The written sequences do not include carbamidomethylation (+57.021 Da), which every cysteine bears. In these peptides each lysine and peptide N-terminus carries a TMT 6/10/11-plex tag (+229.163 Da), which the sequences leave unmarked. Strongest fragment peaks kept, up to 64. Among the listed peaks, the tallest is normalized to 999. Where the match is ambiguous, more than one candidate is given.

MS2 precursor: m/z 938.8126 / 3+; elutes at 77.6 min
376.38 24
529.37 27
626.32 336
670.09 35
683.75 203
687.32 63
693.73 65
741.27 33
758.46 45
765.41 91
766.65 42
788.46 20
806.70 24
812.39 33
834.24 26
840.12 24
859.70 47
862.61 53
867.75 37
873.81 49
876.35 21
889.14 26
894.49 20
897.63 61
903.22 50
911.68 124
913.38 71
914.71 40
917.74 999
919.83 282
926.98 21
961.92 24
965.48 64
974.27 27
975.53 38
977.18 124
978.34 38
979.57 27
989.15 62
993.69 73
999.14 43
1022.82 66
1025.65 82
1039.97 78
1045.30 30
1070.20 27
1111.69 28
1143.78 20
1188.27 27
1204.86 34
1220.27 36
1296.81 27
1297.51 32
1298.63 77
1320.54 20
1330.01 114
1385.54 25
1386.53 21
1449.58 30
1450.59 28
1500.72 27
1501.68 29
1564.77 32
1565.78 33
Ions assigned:
m/z 376.38: y1
m/z 765.41: y4
m/z 894.49: y5
m/z 626.32: y6^2
m/z 683.75: y7^2
m/z 812.39: y10^2
m/z 919.83: y12^2
m/z 977.18: y13^2
m/z 1070.20: y14^2
m/z 529.37: b3
m/z 862.61: b5
m/z 1025.65: b14^2
m/z 1220.27: b17^2
Assignment: LGEM[Oxidation]WNNTAADDKQ[Deamidated]PYEK, probability 65% / LGEM[Oxidation]WN[Deamidated]NTAADDKQPYEK, probability 20% / LGEM[Oxidation]WNN[Deamidated]TAADDKQPYEK, probability 5%

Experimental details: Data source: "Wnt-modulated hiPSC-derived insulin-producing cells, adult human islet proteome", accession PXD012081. Sample source (organism): Homo sapiens. Sample conditions: run type: fraction series; material: hiPSC-derived pancreatic endocrine cells and adult pancreatic islets (mixed in TMT pool); extract: basic pH reversed-phase peptide fraction. Enzymatic digestion was performed using trypsin. The fragmentation method was CID, and the measurements were made on Orbitrap Fusion. Fragment tolerance: 0.5 m/z.